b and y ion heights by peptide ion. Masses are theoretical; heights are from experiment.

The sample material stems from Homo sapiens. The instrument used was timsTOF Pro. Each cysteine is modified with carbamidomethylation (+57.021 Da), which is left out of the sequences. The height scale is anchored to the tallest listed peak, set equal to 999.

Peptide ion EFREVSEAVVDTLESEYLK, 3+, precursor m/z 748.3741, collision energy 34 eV
423.260 746 y(3)
439.206 987 b(7)++
474.725 457 b(8)++
524.259 999 b(9)++
661.330 602 b(5)
738.372 698 b(13)++
748.380 505 y(13)++
768.377 265 y(6)
881.461 337 y(7)
948.442 229 b(8)
982.509 578 y(8)
1047.510 265 b(9)
1097.536 253 y(9)
1196.604 241 y(10)
1295.673 590 y(11)

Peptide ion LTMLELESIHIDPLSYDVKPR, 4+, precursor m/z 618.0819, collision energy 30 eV
272.172 533 y(2)
389.216 742 y(6)++
400.267 466 y(3)
499.335 409 y(4)
595.314 628 y(10)++
720.386 647 y(12)++
777.425 86 y(6)
864.457 95 y(7)
884.965 523 y(15)++
941.507 342 y(16)++
1006.028 999 y(17)++
1074.594 285 y(9)
1189.621 390 y(10)
1302.705 666 y(11)

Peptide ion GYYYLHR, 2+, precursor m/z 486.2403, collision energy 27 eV
312.178 495 y(2)
384.155 495 b(3)
425.262 999 y(3)
588.325 623 y(4)
751.389 712 y(5)

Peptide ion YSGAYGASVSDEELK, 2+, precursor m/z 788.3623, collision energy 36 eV
251.103 325 b(2)
308.124 372 b(3)
379.161 999 b(4)
389.239 651 y(3)
518.282 457 y(4)
542.225 681 b(5)
599.246 387 b(6)
633.309 565 y(5)
670.283 163 b(7)
720.341 225 y(6)
757.315 263 b(8)
819.409 170 y(7)
906.441 457 y(8)
977.479 364 y(9)
1034.500 837 y(10)
1187.485 310 b(12)
1197.563 488 y(11)
1268.600 178 y(12)
1325.622 364 y(13)
1412.654 403 y(14)